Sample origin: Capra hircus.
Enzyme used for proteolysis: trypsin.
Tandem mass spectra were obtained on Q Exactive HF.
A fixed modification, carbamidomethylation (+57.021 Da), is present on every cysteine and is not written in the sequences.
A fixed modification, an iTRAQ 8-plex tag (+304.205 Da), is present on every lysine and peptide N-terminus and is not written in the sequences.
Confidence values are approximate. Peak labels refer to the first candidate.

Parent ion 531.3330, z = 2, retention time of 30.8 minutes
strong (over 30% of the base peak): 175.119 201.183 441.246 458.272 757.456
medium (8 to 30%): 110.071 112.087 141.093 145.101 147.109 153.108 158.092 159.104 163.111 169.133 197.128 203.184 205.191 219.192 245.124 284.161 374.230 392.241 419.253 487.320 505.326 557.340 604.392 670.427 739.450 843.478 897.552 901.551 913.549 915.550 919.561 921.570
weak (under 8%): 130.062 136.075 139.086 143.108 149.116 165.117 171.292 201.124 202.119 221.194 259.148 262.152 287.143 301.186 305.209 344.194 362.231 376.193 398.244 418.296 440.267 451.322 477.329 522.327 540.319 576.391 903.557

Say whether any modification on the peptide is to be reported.
None.

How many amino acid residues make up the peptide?
7 residues.

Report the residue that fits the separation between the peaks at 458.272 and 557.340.
For a gap of 99.068, the match is valine (V), with residue mass 99.068.

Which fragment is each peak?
[(175.12, "y1"), (262.15, "y2"), (458.27, "y4"), (557.34, "y5"), (670.43, "y6"), (392.24, "b1"), (505.33, "b2"), (604.39, "b3"), (158.09, "y1-NH3"), (245.12, "y2-NH3"), (344.19, "y3-NH3"), (440.27, "y4-H2O"), (441.25, "y4-NH3"), (540.32, "y5-NH3"), (487.32, "b2-H2O"), (477.33, "a2"), (576.39, "a3"), (522.33, "p-H2O++"), (284.16, "internal PVS"), (112.09, "imm(R-NH3)")]

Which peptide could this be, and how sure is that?
  SIVPVSR: 95%

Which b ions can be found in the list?
b1, b2 and b3.